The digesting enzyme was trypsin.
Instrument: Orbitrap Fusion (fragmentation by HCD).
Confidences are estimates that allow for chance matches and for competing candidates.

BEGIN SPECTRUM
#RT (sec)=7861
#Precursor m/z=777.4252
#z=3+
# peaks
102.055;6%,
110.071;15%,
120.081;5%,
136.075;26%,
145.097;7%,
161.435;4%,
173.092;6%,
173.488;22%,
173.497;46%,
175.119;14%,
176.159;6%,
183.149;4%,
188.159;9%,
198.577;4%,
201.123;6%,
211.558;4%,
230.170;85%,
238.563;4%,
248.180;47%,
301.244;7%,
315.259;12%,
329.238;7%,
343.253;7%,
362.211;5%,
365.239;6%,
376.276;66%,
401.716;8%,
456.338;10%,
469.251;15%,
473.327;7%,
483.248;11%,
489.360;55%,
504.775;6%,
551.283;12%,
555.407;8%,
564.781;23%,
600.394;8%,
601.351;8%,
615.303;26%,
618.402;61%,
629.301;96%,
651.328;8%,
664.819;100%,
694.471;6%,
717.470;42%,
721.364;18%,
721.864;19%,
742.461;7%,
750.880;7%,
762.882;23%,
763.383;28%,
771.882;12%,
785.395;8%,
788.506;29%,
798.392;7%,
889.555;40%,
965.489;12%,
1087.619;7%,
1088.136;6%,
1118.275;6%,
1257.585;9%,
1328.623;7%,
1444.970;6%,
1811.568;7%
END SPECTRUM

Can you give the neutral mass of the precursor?
In daltons, 2329.254, from (m/z − 1.00728) × 3.

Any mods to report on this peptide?
Yes, as follows: a TMT 6/10/11-plex tag on the N-terminus and a TMT 6/10/11-plex tag on K16.

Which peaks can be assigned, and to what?
immonium E at 102.055, immonium Y at 136.075, internal TA-CO at 145.097, internal TA at 173.092, tag ion at 230.170, y1 at 376.276, b5^2 at 401.716, b6^2 at 483.248, y2 at 489.360, b7^2 at 564.781, y3-H2O at 600.394, y3 at 618.402, b8^2 at 629.301, b9^2 at 664.819, y4 at 717.470, b10^2 at 721.364, b10^2+i at 721.864, b11-H2O^2 at 762.882, b11-H2O^2+i at 763.383, b11^2 at 771.882, b5-NH3 at 785.395, y5 at 788.506, b12-H2O^2 at 798.392, y6 at 889.555, b6 at 965.489, b8 at 1257.585, b9 at 1328.623

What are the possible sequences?
(tmt)-RTEEGYYEAITAVELK(tmt)
Estimated confidence: almost certain, 99%

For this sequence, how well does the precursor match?
Using the theoretical m/z of 777.4263, one obtains an error of -1.4 ppm.

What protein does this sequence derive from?
Titin (A0A8D0P1X1), residues 1954 to 1969 (not unique: other genes encoding it, 31).